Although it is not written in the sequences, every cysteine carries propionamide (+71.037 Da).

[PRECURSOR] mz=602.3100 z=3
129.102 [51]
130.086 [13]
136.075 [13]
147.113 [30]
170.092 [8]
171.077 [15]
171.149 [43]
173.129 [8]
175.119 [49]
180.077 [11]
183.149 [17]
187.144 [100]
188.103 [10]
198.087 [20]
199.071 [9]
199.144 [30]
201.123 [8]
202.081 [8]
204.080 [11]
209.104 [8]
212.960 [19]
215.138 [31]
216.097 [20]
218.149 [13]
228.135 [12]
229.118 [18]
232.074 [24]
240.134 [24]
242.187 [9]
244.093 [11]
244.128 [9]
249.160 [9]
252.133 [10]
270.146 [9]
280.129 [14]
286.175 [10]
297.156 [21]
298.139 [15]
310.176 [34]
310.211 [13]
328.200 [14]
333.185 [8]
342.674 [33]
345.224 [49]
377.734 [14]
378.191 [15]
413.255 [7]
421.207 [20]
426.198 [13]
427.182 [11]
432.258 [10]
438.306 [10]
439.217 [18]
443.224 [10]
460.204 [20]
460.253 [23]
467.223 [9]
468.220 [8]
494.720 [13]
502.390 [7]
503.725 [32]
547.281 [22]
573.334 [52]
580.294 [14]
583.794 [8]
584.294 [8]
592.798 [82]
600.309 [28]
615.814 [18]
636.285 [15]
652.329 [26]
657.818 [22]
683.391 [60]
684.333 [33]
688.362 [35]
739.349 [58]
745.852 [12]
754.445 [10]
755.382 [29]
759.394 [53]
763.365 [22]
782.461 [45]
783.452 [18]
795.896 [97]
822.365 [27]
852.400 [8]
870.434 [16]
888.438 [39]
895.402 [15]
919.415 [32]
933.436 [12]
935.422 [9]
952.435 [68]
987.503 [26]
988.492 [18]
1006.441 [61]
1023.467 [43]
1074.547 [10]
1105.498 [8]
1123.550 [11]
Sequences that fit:
- GCLKPIVAGDQNVEYK (confidence 0.90)
Explained intensity: 27% | Cleavages seen: 8 of 15 | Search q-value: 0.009 | Protein: Four and a half LIM domains 1 (FHL1, A0A3Q1LZP8) | Location: 152-167 | Neutral mass: 1803.908 Da | Residues the ladder does not order: G1-C2, L3-I6, G9-Q11, N12-V13
Assigned peaks: y1-H2O = 129.102 | y1-NH3 = 130.086 | immonium Y = 136.075 | y1 = 147.113 | a2 = 204.080 | int VAG = 228.135 | b2 = 232.074 | int AGD = 244.093 | y2 = 310.176 | int PIV = 310.211 | y3-H2O = 421.207 | int KPIV = 438.306 | y3 = 439.217 | y9-NH3++ = 503.725 | y5 = 652.329 | b6 = 683.391 | y6-NH3 = 763.365 | b7 = 782.461 | y8 = 952.435 | y9-NH3 = 1006.441 | y9 = 1023.467
Likely interfering peptide: VVSPWSSEDAK, charge 2, m/z 602.80; its peaks: b2 = 199.144 | y2 = 218.149 | b3 = 286.175 | y6 = 636.285 | y7 = 822.365 | y8 = 919.415

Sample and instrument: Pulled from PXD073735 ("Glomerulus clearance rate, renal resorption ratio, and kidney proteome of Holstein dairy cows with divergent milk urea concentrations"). This one is from Bos taurus. Sample conditions: strain: German Holstein; material: kidney cortex and medulla; medium: total mixed ration, 15% crude protein. Proteins were digested with trypsin. Recorded on Q Exactive HF.